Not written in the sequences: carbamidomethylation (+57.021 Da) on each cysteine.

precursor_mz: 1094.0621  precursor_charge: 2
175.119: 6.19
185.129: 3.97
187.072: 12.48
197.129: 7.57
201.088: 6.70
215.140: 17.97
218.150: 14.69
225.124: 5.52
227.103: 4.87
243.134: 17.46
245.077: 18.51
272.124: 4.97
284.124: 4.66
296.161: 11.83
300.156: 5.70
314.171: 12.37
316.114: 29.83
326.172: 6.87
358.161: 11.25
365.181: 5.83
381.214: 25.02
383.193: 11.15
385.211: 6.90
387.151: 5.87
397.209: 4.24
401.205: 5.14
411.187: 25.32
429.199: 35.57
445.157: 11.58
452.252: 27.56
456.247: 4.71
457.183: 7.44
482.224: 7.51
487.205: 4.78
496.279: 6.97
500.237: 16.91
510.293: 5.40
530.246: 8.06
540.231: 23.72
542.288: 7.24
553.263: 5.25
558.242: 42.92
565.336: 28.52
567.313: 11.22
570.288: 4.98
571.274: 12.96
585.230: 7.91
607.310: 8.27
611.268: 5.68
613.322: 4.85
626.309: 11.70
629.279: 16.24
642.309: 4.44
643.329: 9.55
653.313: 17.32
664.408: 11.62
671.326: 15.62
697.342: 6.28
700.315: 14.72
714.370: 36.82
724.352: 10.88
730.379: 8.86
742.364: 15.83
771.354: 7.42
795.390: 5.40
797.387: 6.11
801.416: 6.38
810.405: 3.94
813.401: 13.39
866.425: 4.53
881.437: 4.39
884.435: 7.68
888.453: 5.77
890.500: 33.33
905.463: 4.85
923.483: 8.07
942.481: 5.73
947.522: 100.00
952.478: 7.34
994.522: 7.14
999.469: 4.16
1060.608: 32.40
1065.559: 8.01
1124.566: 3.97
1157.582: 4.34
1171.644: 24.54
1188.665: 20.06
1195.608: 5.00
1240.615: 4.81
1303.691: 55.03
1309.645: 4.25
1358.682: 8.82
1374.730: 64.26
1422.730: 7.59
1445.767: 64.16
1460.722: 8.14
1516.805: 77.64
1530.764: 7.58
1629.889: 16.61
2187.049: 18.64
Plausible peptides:
- EIADEIAAADQLGPEVLAYAK	very high, 99%
PTMs: none | Molecular formula: C97H155N23O34 | Calculated monoisotopic mass: 2186.1107 Da | Mass error: -0.5 ppm | Cleavages seen: 17 of 20 | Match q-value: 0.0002 | Protein match: Carbamoyl phosphate synthase large chain (carB, A0ABY3ZFN0) | Position in protein: 473-493 | Protein's organism: Streptomyces rimosus | Neutral mass: 2186.110 Da | Order not fixed by the main ion series: E1-I2, P14-E15, A20-K21
Peak assignments: 218.150: y2, 381.214: y3, 452.252: y4, 565.336: y5, 664.408: y6, 890.500: y8, 947.522: y9, 1060.608: y10, 1188.665: y11, 1303.691: y12, 1374.730: y13, 1445.767: y14, 1516.805: y15, 1629.889: y16, 243.134: b2, 314.171: b3, 429.199: b4, 558.242: b5, 671.326: b6, 742.364: b7, 813.401: b8, 884.435: b9, 999.469: b10, 1240.615: b12, 1171.644: y11-NH3, 225.124: b2-H2O, 296.161: b3-H2O, 411.187: b4-H2O, 540.231: b5-H2O, 653.313: b6-H2O, 724.352: b7-H2O, 795.390: b8-H2O, 866.425: b9-H2O, 215.140: a2, 401.205: a4, 530.246: a5, 643.329: a6, 714.370: a7, 185.129: int. IA, 187.072: int. AD, 227.103: int. PE, 245.077: int. DE, 284.124: int. GPE, 300.156: int. IAD, 316.114: int. ADE, 326.172: int. PEV, 358.161: int. DEI, 383.193: int. GPEV, 385.211: int. EIAA, 397.209: int. LGPE, 510.293: int. PEVLA

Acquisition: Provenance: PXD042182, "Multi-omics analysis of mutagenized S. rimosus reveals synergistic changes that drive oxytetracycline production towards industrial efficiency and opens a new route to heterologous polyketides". Sample organism: Streptomyces rimosus subsp. rimosus. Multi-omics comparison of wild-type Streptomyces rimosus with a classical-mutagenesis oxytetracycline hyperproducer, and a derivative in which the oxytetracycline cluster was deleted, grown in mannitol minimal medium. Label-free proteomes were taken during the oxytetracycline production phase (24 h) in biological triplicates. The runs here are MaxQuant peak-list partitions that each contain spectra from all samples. Sample conditions: material: cells. Protease used: trypsin. The mass spectrometer was Q Exactive HF. The peak lists were processed by MaxQuant, which moves fragments of known charge to their 1+ m/z.